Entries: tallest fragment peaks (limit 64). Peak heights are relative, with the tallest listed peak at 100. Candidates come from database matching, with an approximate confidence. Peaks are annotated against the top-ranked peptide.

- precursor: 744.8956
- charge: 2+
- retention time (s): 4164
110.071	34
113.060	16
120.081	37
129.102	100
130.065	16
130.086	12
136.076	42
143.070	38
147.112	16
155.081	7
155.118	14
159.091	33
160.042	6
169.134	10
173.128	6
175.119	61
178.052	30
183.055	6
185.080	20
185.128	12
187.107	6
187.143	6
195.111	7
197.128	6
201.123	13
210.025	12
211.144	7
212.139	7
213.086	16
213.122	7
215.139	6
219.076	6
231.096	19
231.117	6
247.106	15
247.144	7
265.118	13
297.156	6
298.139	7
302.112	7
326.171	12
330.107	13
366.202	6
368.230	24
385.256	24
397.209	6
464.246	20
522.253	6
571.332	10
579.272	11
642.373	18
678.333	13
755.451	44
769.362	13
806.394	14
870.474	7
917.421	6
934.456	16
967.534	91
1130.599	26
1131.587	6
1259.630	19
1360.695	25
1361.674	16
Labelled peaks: 175.119 y1 +R, 385.256 y3 +PL, 571.332 y4 +W, 642.373 y5 +A, 755.451 y6 +I, 870.474 y7 +D, 967.534 y8 +P, 1130.599 y9 +Y, 1259.630 y10 +E, 1360.695 y11 +T, 522.253 b4, 368.230 y3-NH3, 212.139 b2-H2O, 213.122 b2-NH3, 326.171 internal-PDI, 397.209 internal-PDIA, 136.076 Imm-Y, 159.091 Imm-W
Match: KTEYPDIAWPLR
Match probability: 99%
Mods: none | Chemical formula: C70H105N17O19 | Calculated mass: 1487.7773 Da | Intensity explained: 40% | Bonds covered: 10 of 11 | Protein match: Receptor-interacting serine/threonine-protein kinase 2 (Ripk2, P58801) | Position in protein: 110-121 | Measured neutral mass: 1487.777 Da | Residues the ladder does not order: P10-L11

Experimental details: organism=Mus musculus. Sample conditions: extract: DDX6 immunoprecipitation. For digestion, trypsin was used. The mass spectrometer used was Q Exactive HF, with HCD as the fragmentation method.